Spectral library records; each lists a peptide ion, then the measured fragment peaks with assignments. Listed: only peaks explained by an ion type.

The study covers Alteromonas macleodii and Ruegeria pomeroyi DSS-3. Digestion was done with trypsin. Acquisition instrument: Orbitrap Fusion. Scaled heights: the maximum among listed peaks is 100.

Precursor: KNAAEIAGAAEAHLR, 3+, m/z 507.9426
157.133 [30] (int(IA-CO))
158.092 [19] (y1-NH3)
173.092 [19] (int(AE-CO))
175.119 [83] (y1)
185.128 [29] (int(IA))
186.087 [16] (int(NA))
200.103 [20] (int(AGA))
201.087 [32] (int(AE))
226.118 [15] (b2-NH3)
272.125 [17] (int(AAE))
288.203 [33] (y2)
304.169 [16] (y5-H2O^2+)
329.145 [18] (int(GAAE))
348.692 [25] (y6^2+)
385.215 [15] (b4)
386.167 [15] (int(NAAE))
425.262 [50] (y3)
496.301 [97] (y4)
502.269 [28] (p-NH3^3+)
514.263 [57] (b5)
625.341 [71] (y5)
627.346 [53] (b6)
696.377 [74] (y6)
755.404 [40] (b8)
824.437 [100] (y8)
895.474 [48] (y9)
Posterior probability: 99%

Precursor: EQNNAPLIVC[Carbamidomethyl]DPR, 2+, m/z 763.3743
158.092 [2] (y1-NH3)
175.119 [11] (y1)
183.149 [2] (int(PL-CO))
211.144 [4] (int(PL))
229.093 [7] (int(NN))
240.097 [9] (b2-H2O)
241.080 [2] (b2-NH3)
254.161 [2] (y2-H2O)
255.145 [3] (y2-NH3)
258.108 [5] (b2)
272.171 [100] (y2)
300.130 [5] (int(NNA))
324.227 [3] (int(PLI))
354.140 [4] (b3-H2O)
423.296 [2] (int(PLIV))
468.183 [8] (b4-H2O)
469.171 [3] (b4-NH3)
539.220 [17] (b5-H2O)
547.229 [4] (y4)
557.231 [4] (b5)
646.296 [11] (y5)
698.356 [4] (int(PLIVC[Carbamidomethyl]D))
759.379 [7] (y6)
872.466 [3] (y7)
969.517 [48] (y8)
1040.555 [7] (y9)
1154.600 [3] (y10)
1268.639 [4] (y11)
Posterior probability: 99%

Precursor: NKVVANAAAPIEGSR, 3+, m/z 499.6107
158.092 [6] (y1-NH3)
159.076 [2] (int(EG-CO))
169.097 [4] (int(AP))
175.119 [12] (y1)
183.149 [28] (int(PI-CO))
186.087 [5] (int(AN))
187.071 [3] (int(EG))
211.144 [8] (int(PI))
226.118 [4] (b2-NH3)
243.146 [4] (b2)
245.124 [2] (y2-NH3)
257.124 [3] (int(ANA))
313.684 [6] (b6^2+)
319.172 [20] (y3)
329.679 [37] (y6^2+)
340.189 [4] (int(PIE))
342.214 [5] (b3)
349.202 [16] (b7^2+)
356.192 [2] (y7-H2O^2+)
365.196 [3] (y7^2+)
384.721 [2] (b8^2+)
430.205 [4] (y4-H2O)
431.187 [4] (y4-NH3)
441.284 [5] (b4)
448.215 [37] (y4)
512.322 [8] (b5)
561.298 [24] (y5)
609.336 [11] (b6-NH3)
626.361 [17] (b6)
641.327 [6] (y6-NH3)
658.350 [100] (y6)
680.371 [10] (b7-NH3)
697.397 [25] (b7)
729.387 [26] (y7)
751.416 [5] (b8-NH3)
768.438 [9] (b8)
800.421 [7] (y8)
839.474 [4] (b9)
Posterior probability: 99%

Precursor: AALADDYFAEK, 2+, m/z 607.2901
157.133 [44] (int(AL-CO))
185.128 [29] (int(AL))
187.071 [4] (int(AD))
191.118 [4] (int(FA-CO))
201.087 [4] (int(AE))
219.113 [8] (int(FA))
231.061 [3] (int(DD))
251.102 [5] (int(DY-CO))
256.165 [48] (b3)
258.145 [18] (y2-H2O)
276.155 [19] (y2)
279.097 [9] (int(DY))
283.144 [6] (int(YF-CO))
299.207 [3] (a4)
300.155 [6] (int(LAD))
302.098 [17] (int(ADD))
311.139 [8] (int(YF))
327.202 [4] (b4)
347.192 [48] (y3)
348.155 [5] (int(FAE))
382.176 [6] (int(YFA))
394.124 [20] (int(DDY))
415.182 [4] (int(LADD))
426.166 [8] (int(DYF))
465.162 [10] (int(ADDY))
494.261 [34] (y4)
497.202 [5] (int(DYFA))
511.218 [2] (int(YFAE))
541.190 [8] (int(DDYF))
657.324 [30] (y5)
772.350 [25] (y6)
869.365 [3] (y7-H2O)
887.377 [74] (y7)
940.405 [4] (y8-H2O)
958.415 [100] (y8)
1071.498 [24] (y9)
1142.536 [3] (y10)
Posterior probability: 99%